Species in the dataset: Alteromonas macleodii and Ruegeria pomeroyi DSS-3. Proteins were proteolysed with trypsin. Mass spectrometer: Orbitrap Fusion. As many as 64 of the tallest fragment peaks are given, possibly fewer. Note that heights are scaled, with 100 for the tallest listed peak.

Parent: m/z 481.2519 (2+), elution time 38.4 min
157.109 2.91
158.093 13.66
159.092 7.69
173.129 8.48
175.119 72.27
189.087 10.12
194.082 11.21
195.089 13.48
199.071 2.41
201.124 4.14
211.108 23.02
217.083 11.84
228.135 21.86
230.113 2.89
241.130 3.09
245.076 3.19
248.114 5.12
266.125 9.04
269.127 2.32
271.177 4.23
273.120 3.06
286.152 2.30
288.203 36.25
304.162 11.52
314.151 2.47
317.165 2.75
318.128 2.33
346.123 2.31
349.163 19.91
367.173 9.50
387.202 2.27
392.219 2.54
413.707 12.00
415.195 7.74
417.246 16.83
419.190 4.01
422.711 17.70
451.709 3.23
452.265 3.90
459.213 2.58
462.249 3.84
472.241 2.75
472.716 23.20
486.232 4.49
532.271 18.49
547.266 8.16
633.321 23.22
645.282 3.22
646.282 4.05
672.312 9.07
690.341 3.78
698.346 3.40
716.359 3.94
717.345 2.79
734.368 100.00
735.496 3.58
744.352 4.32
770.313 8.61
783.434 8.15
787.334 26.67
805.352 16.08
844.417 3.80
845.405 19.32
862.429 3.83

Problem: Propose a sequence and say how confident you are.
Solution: VQTTDEIR
P(correct): 99%

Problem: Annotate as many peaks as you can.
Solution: y6 at 734.368 | y1 at 175.119 | y2 at 288.203 | y5 at 633.321 | b2-NH3 at 211.108 | b2 at 228.135 | y7-NH3 at 845.405 | y4 at 532.271 | y7-H2O(2+) at 422.711 | y3 at 417.246 | y1-NH3 at 158.093 | internal-TD at 217.083 | internal-TD-CO at 189.087 | y2-NH3 at 271.177 | y6-H2O at 716.359 | y7 at 862.429 | y7-H2O at 844.417 | internal-DE at 245.076 | y1-H2O at 157.109 | internal-QT at 230.113 | y6-NH3 at 717.345 | y5(2+) at 317.165 | internal-TDEI at 459.213 | internal-TD-H2O at 199.071 | internal-TTD at 318.128 | internal-TDE at 346.123
Probable co-eluting peptide: REEAWDR (2+), giving b2 at 286.152 | b3 at 415.195 | b4 at 486.232 | y4 at 547.266 | b5 at 672.312 | b6 at 787.334 | y6 at 805.352